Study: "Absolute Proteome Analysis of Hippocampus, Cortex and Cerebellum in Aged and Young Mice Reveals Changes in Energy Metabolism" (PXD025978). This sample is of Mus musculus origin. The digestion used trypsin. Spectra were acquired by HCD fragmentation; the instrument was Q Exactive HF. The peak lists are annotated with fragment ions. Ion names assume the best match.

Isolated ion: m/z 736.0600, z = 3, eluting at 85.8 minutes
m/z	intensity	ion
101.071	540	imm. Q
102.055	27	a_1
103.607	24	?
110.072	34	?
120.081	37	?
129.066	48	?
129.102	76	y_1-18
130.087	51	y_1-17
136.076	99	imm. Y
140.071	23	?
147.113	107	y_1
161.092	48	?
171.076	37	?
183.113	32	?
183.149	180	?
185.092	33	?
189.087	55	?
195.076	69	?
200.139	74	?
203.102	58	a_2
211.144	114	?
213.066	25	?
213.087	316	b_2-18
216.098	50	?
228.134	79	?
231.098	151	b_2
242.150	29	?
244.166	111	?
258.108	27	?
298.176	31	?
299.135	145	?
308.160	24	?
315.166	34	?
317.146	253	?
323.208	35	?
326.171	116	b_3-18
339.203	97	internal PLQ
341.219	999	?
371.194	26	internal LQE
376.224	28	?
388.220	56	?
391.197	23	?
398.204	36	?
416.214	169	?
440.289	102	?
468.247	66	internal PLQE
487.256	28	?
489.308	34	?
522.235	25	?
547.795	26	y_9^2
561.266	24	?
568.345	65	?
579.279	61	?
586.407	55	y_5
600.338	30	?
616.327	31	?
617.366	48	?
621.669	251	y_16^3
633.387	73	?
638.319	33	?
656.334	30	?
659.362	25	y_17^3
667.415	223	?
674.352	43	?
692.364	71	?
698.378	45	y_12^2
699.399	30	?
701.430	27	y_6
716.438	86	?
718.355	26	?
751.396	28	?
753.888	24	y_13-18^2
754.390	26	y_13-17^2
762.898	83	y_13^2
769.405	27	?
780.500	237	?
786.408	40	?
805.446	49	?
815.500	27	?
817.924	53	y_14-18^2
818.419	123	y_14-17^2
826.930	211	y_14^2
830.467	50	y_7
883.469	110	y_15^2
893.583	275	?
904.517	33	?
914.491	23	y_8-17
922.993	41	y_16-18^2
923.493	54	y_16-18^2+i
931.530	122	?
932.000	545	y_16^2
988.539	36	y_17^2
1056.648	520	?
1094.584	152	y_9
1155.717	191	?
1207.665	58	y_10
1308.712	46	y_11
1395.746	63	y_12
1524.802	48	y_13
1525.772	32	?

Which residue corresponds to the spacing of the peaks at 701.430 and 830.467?
The spacing of 129.037 matches glutamate (E), whose residue mass is 129.043.

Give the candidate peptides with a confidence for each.
ETIPLQESTLYTEDRLGLK (confidence 99%)
Probable second peptide in the scan: TSQVYLIVQVPPK/2 at m/z 736.43, with 189.087 b_2 | 244.166 y_2 | 317.146 b_3 | 341.219 y_3 | 416.214 b_4 | 440.289 y_4 | 568.345 y_5 | 579.279 b_5 | 667.415 y_6 | 692.364 b_6 | 780.500 y_7 | 805.446 b_7 | 893.583 y_8 | 904.517 b_8 | 1056.648 y_9 | 1155.717 y_10